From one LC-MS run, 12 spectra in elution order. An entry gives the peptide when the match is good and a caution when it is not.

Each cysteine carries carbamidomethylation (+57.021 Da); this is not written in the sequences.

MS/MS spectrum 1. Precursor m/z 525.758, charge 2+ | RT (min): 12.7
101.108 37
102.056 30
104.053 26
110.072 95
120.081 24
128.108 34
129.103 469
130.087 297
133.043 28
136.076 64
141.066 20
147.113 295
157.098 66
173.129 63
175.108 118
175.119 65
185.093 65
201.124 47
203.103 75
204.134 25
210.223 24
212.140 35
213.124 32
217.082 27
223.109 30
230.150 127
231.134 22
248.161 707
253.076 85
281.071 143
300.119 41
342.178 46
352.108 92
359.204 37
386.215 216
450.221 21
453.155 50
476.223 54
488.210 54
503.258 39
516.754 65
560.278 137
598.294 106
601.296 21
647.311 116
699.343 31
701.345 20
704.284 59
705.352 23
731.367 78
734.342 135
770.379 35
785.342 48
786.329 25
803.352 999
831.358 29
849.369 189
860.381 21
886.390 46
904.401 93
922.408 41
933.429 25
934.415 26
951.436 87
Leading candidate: VTDRESDTK (confidence 0.99)
Matched intensity: 59% | Source protein: Tropomyosin-1-like (LOC116306804, A0A6P8J419)
Annotation: immonium K 101.108, immonium E 102.056, y1-H2O 129.103, y1-NH3 130.087, y1 147.113, a2 173.129, b2 201.124, internal-TD 217.082, y2-H2O 230.150, y2-NH3 231.134, y2 248.161, y4 450.221, y8 2+ 476.223, internal-DRES 488.210, prec-H2O 2+ 516.754, b5 601.296, b7-H2O 785.342, b7-NH3 786.329, b7 803.352, b8-H2O 886.390, b8 904.401, y8-H2O 933.429, y8-NH3 934.415, y8 951.436

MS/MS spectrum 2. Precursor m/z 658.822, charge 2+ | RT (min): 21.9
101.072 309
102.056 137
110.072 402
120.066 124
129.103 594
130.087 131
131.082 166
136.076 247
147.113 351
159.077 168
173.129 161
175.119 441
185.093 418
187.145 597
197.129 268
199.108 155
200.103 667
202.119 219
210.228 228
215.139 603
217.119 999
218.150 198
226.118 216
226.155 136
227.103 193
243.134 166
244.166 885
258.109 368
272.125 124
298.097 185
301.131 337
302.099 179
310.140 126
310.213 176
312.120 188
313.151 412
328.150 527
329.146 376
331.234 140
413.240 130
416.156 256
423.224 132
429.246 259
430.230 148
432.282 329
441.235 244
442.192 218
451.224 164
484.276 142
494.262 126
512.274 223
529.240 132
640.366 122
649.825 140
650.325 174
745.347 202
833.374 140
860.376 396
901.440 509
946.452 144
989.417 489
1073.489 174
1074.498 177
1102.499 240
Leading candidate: ITIEDSNN(deam)NAPK (confidence 0.60); else ITIEDSN(deam)NNAPK (confidence 0.20); else ITIEDSNNN(deam)APK (confidence 0.15)
The site of the modification is ambiguous.
Source protein: Protocadherin-like protein (LOC116305383, A0A6P8IZC5)
Annotation, assuming the first: immonium E 102.056, y1-H2O 129.103, y1-NH3 130.087, y1 147.113, a2 187.145, b2-H2O 197.129, b2 215.139, y2-H2O 226.155, y2 244.166, b3-H2O 310.213, y4 429.246, y7 745.347, y8 860.376, y9 989.417, y10 1102.499

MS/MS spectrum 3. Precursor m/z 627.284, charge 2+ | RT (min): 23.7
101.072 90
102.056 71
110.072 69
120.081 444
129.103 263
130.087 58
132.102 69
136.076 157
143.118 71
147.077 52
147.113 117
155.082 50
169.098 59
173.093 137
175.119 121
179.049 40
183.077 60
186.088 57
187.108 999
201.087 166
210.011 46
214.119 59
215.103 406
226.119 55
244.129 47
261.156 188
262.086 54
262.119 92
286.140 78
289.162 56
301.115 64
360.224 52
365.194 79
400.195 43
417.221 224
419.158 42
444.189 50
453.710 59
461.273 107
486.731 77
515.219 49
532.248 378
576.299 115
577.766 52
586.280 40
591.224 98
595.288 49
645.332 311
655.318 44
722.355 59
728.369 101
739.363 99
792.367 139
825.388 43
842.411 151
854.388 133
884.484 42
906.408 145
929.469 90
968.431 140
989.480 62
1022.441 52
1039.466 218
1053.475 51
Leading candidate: unknown

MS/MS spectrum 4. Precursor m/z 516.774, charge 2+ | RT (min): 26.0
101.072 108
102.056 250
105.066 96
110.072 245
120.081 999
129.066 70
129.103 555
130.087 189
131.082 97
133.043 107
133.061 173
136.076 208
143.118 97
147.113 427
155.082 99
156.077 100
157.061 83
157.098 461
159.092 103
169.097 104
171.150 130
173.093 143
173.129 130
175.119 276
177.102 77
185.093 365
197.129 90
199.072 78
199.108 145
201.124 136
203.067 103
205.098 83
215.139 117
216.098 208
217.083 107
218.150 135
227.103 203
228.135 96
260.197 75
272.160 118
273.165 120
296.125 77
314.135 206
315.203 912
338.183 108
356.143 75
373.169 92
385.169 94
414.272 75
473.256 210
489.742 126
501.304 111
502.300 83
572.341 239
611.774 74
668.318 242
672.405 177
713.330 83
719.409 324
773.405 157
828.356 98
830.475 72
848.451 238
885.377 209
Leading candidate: SPEFASVPAK (confidence 0.99)
Matched intensity: 56% | Source protein: Talin-2-like (LOC116304195, A0A6P8IU60)
Annotation: immonium E 102.056, immonium F 120.081, y1-H2O 129.103, y1-NH3 130.087, y1 147.113, a2 157.098, internal-PA 169.097, b2 185.093, internal-VP 197.129, internal-PE-CO 199.108, y2-NH3 201.124, y2 218.150, internal-PE 227.103, b3-H2O 296.125, b3 314.135, y3 315.203, y4 414.272, y9 2+ 473.256, y5 501.304, y6 572.341, y7 719.409, y8 848.451

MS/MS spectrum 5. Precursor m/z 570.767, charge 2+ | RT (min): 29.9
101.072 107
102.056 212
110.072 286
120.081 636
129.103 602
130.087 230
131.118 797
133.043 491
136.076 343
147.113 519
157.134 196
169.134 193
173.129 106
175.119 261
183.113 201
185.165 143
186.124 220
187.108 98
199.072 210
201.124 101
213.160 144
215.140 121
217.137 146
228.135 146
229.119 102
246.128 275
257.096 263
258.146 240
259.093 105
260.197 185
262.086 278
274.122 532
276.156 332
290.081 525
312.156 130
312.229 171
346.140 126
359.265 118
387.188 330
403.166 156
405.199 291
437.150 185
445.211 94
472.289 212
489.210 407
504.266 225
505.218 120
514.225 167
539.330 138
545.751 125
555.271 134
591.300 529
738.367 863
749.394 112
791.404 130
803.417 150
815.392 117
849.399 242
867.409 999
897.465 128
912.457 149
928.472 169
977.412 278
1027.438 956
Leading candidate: unknown

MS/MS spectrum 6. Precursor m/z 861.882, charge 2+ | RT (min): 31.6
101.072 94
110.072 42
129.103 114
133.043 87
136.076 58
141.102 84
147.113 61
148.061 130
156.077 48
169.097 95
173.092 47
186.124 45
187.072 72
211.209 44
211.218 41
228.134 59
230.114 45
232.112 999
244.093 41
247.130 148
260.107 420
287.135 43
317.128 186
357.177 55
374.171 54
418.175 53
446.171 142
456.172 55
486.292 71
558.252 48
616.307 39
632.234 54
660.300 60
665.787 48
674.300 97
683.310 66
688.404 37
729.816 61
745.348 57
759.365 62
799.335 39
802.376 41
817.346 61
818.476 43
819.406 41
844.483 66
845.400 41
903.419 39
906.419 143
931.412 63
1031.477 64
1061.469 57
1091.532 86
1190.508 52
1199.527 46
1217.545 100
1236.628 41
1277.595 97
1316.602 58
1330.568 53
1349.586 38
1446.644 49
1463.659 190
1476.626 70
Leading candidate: CVGEGEGKPFEGTQVE (confidence 0.90)
Matched intensity: 67%
Annotation: immonium Q 101.072, a1 133.043, y1 148.061, internal-GK 186.124, internal-GE 187.072, internal-QV 228.134, internal-TQ 230.114, a2 232.112, internal-GEG 244.093, y2 247.130, b2 260.107, internal-GTQ 287.135, b3 317.128, y3-H2O 357.177, internal-PFE 374.171, a4 418.175, b4 446.171, b6 632.234, internal-PFEGTQ 660.300, b13-H2O 2+ 665.787, b14-H2O 2+ 729.816, b8-H2O 799.335, b8 817.346, y8 906.419, b10 1061.469, y10 1091.532, b11 1190.508, y12 1277.595, b13-H2O 1330.568, y14-NH3 1446.644, y14 1463.659, b14 1476.626

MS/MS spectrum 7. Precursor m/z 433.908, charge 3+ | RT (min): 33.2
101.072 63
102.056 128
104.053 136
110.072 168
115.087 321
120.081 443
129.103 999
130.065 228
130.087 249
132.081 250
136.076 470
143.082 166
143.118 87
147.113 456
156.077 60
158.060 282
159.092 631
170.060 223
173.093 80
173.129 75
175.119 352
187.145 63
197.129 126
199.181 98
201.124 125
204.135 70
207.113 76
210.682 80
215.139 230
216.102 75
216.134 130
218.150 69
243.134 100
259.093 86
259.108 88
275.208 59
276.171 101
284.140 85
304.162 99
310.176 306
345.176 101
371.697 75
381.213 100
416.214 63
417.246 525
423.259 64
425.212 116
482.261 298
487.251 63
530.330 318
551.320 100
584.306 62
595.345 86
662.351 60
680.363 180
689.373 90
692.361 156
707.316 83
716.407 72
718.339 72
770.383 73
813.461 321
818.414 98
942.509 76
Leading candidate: AASKEPWILER (confidence 0.99)
Matched intensity: 31% | Source protein: Aminopeptidase (LOC116295370, A0A6P8I2F1)
Annotation: immonium E 102.056, a2 115.087, b2 143.082, immonium W 159.092, y1 175.119, b6-NH3 2+ 284.140, y2 304.162, internal-SKE 345.176, internal-ASKE 416.214, y3 417.246, b5 487.251, y4 530.330, b6 584.306, y5 716.407, b7 770.383, y6 813.461, y7 942.509

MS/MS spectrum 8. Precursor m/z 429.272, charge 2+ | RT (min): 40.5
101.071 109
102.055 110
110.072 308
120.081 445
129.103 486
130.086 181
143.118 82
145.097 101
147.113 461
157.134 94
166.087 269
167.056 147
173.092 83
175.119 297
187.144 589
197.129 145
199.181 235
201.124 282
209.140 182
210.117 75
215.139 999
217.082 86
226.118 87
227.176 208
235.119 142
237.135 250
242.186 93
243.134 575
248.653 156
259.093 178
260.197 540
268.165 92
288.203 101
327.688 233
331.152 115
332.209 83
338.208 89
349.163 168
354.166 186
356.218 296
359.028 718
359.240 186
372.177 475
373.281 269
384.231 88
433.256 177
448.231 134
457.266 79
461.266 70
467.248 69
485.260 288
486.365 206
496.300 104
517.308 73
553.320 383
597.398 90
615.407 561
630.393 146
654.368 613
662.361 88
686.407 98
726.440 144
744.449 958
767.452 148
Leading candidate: IEELLLK (confidence 0.99)
Matched intensity: 46%
Annotation: immonium E 102.055, y1-H2O 129.103, y1-NH3 130.086, y1 147.113, a2 215.139, y2-H2O 242.186, b2 243.134, y2 260.197, internal-ELL-H2O 338.208, b3-H2O 354.166, internal-ELL 356.218, b3 372.177, y3 373.281, a4 457.266, b4-H2O 467.248, b4 485.260, y4 486.365, y5-H2O 597.398, y5 615.407, y6-H2O 726.440, y6 744.449

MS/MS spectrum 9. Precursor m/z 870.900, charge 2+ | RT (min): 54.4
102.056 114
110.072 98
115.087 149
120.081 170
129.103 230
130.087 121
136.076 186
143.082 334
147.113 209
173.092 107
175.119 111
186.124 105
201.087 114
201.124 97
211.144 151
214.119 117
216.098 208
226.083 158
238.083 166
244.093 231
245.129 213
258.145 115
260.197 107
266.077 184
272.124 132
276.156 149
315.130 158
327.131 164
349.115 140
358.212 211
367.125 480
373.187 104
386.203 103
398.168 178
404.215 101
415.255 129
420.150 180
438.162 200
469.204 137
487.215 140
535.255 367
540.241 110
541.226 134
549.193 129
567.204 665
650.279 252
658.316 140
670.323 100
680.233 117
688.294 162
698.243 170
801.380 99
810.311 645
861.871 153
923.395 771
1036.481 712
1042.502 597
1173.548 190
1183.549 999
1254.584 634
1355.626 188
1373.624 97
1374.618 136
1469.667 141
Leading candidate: AAENTAFLLCDMQEK (confidence 0.99)
Matched intensity: 59% | Source protein: Isochorismatase domain-containing protein 1-like (LOC116298467, A0A6P8I4K3)
Annotation: immonium E 102.056, a2 115.087, immonium F 120.081, y1-H2O 129.103, y1-NH3 130.087, b2 143.082, y1 147.113, internal-TA 173.092, internal-AE 201.087, internal-NT 216.098, internal-EN-H2O 226.083, internal-EN 244.093, y2-H2O 258.145, b3 272.124, y2 276.156, internal-AEN 315.130, y3-H2O 386.203, y3 404.215, b5-H2O 469.204, b5 487.215, y4 535.255, b6-H2O 540.241, b6-NH3 541.226, y5 650.279, b7-NH3 688.294, b8-NH3 801.380, y6 810.311, y7 923.395, y8 1036.481, y9 1183.549, y10 1254.584, y11 1355.626, y12 1469.667

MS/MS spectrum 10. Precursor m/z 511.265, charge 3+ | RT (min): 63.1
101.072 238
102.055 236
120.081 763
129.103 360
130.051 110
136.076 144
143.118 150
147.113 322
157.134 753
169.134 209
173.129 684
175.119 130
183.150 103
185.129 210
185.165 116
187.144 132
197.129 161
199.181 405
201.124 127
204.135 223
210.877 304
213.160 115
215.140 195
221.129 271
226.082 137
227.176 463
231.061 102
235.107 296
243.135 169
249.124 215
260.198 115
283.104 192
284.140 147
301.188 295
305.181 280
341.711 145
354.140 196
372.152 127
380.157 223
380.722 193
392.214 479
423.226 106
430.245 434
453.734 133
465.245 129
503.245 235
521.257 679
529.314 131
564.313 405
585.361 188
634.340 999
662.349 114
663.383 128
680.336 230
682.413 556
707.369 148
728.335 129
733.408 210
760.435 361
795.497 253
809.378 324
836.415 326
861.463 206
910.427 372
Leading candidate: Q(deam)NQWLGAVLESTGK (confidence 0.60); else QN(deam)QWLGAVLESTGK (confidence 0.25); else QNQ(deam)WLGAVLESTGK (confidence 0.15)
The site of the modification is ambiguous.
Source protein: Integrin alpha-9-like isoform X1 (LOC116307695, A0A6P8J1S0)
Annotation, assuming the first: immonium Q 101.072, a1 102.055, y1-H2O 129.103, y1 147.113, y2 204.135, b2-H2O 226.082, y3 305.181, b3-H2O 354.140, b3 372.152, y4 392.214, y5-H2O 503.245, y5 521.257, y6 634.340, b6 728.335, y7 733.408, y9 861.463

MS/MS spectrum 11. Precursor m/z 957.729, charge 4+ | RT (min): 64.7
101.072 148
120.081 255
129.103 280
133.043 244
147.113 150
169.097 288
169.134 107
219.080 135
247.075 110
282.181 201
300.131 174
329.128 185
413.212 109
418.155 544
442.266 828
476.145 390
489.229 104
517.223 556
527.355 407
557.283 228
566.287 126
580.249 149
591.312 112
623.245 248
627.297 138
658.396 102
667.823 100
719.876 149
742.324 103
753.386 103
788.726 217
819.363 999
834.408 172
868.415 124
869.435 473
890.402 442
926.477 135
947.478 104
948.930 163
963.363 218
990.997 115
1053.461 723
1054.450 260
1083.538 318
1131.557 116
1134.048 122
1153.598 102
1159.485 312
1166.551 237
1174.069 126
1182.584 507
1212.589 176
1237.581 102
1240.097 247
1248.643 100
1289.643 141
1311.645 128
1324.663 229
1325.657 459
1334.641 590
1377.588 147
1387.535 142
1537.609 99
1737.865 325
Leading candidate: GYKIEDLQTTVVDPTGEELPSEIVESKDNSYTIR picked at isotope +2 (confidence 0.90)
Matched intensity: 25% | Source protein: Filamin-A-like (LOC116305872, A0A6P8IWE9)
Annotation: immonium Q 101.072, b10-H2O 2+ 566.287, b5 591.312, internal-PTGEEL 627.297, y6 753.386, y21 3+ 788.726, y7 868.415, y15 2+ 869.435, b8 947.478, y9 1083.538, b10-H2O 1131.557, y20 2+ 1134.048, y21-NH3 2+ 1174.069, y21 2+ 1182.584, y10 1212.589, y22 2+ 1240.097, b11 1248.643, y23 2+ 1289.643, y11 1311.645, y15 1737.865

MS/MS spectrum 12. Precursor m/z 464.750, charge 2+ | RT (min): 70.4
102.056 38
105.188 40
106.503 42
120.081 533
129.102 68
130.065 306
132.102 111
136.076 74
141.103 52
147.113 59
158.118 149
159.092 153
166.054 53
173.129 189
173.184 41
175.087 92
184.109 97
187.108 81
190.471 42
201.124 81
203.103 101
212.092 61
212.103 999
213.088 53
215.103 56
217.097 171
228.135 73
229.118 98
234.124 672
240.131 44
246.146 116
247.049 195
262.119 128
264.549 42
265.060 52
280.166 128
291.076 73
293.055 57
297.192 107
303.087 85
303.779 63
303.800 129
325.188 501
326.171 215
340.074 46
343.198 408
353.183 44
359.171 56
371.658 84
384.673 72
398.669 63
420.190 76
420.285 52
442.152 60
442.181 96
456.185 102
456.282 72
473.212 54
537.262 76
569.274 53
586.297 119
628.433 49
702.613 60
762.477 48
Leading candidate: NFPNLPNL (confidence 0.99)
Matched intensity: 40% | Source protein: Acidic leucine-rich nuclear phosphoprotein 32 family member B-like (LOC116288169, A0A6P8HDY6)
Annotation: immonium F 120.081, y1 132.102, y2-H2O 228.135, y2-NH3 229.118, a2 234.124, y2 246.146, b2 262.119, y3-H2O 325.188, y3-NH3 326.171, y3 343.198, b3 359.171, b4-NH3 456.185, y4 456.282, b4 473.212, b5-NH3 569.274, b5 586.297

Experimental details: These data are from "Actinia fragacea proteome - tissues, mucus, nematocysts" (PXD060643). Derived from Actinia fragacea. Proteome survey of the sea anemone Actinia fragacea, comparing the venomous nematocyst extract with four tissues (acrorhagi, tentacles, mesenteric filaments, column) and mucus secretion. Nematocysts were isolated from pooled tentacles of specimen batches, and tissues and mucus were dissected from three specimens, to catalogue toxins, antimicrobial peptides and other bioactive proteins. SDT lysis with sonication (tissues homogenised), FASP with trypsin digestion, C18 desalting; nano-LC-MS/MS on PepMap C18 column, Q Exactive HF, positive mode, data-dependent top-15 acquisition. The sample: extract: SDT buffer protein extract, trypsin digest. Digestion: trypsin. Fragmentation was carried out by HCD, with Q Exactive HF as the instrument.